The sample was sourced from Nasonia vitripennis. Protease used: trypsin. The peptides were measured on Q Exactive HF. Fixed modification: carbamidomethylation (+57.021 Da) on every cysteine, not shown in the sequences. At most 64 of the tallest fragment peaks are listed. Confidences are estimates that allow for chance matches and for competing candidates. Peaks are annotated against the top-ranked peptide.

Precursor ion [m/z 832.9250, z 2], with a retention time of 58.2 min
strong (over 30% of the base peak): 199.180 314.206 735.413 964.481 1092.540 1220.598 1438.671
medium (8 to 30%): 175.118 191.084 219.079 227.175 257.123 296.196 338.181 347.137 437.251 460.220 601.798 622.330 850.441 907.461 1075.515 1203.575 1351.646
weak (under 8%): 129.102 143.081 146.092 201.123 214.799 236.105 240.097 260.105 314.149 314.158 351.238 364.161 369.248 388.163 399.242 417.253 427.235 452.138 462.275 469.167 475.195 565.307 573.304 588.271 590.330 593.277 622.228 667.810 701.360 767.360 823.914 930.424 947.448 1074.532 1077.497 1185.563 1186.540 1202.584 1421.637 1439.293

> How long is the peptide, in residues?
Its length is 15 residues.

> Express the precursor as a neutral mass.
Neutral mass = 2 × (m/z − 1.00728) = 1663.835 Da.

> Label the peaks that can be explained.
| m/z | ion |
|---|---|
| 175.118 | y1 |
| 338.181 | y2 |
| 437.251 | y3 |
| 565.307 | y4 |
| 622.330 | y5 |
| 735.413 | y6 |
| 850.441 | y7 |
| 907.461 | y8 |
| 964.481 | y9 |
| 1092.540 | y10 |
| 1220.598 | y11 |
| 1351.646 | y12 |
| 1438.671 | y13 |
| 227.175 | b2 |
| 314.206 | b3 |
| 573.304 | b5 |
| 701.360 | b6 |
| 930.424 | b9 |
| 947.448 | y9-NH3 |
| 1074.532 | y10-H2O |
| 1075.515 | y10-NH3 |
| 1202.584 | y11-H2O |
| 1203.575 | y11-NH3 |
| 601.798 | y11-H2O++ |
| 667.810 | y12-NH3++ |
| 1421.637 | y13-NH3 |
| 296.196 | b3-H2O |
| 427.235 | b4-H2O |
| 199.180 | a2 |
| 823.914 | parent-H2O++ |
| 191.084 | int SM-CO |
| 201.123 | int IS |
| 219.079 | int SM |
| 257.123 | int QQ |
| 260.105 | int MQ |
| 347.137 | int SMQ |
| 388.163 | int MQQ |
| 460.220 | int ISMQ |
| 475.195 | int SMQQ |

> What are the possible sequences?
IISMQQGGDLGQVYR
ID confidence: confident, 99%

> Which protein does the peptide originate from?
arginine kinase (A0A7M7QZS6), residues 276 to 290; the same sequence is also encoded elsewhere (other genes: 2).